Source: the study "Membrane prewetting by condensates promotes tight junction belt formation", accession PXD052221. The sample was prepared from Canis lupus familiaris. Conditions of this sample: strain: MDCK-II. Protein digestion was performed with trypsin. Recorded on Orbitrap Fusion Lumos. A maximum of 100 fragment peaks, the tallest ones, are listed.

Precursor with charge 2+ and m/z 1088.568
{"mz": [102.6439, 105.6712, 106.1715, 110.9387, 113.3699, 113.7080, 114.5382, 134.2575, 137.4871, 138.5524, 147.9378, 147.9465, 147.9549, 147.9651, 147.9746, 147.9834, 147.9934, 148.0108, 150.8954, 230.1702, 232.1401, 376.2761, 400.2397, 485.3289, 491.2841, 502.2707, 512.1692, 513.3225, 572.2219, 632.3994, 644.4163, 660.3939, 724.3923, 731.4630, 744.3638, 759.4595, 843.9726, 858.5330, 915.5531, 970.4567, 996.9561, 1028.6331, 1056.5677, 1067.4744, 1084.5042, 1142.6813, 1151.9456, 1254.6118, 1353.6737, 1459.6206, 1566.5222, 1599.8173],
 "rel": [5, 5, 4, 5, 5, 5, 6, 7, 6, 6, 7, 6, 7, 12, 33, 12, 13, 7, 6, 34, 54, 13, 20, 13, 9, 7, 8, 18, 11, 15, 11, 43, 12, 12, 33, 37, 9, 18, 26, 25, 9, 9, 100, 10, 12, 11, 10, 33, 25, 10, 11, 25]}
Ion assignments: intact tag (230.17), y2 (232.14), b2-CH4SO (400.24), b3-CH4SO (513.32), b4-CH4SO (660.39), b4 (724.39), y8 (744.36), b5-CH4SO (759.46), b6-CH4SO (858.53), b7-CH4SO (915.55), y10 (970.46), b8-CH4SO (1028.63), prec-CH4SO 2+ (1056.57), y11-NH3 (1067.47), y11 (1084.50), b9-CH4SO (1142.68), y13 (1254.61), y14 (1353.67), y16 (1599.82)
Peptide call: [TMT6plex]-M[Oxidation]SIFVVGINPEGPAATDGR
Match confidence: very likely
Chemical formula: C92[13C]4H155N24[15N]O30S; Monoisotopic mass: 2175.1197 Da; Intensity explained: 64%; Bond coverage: 8 of 18; Observed mass: 2175.121 Da; Residues the ladder does not order: M1-I3, G7-I8, P10-E11, G12-D17, G18-R19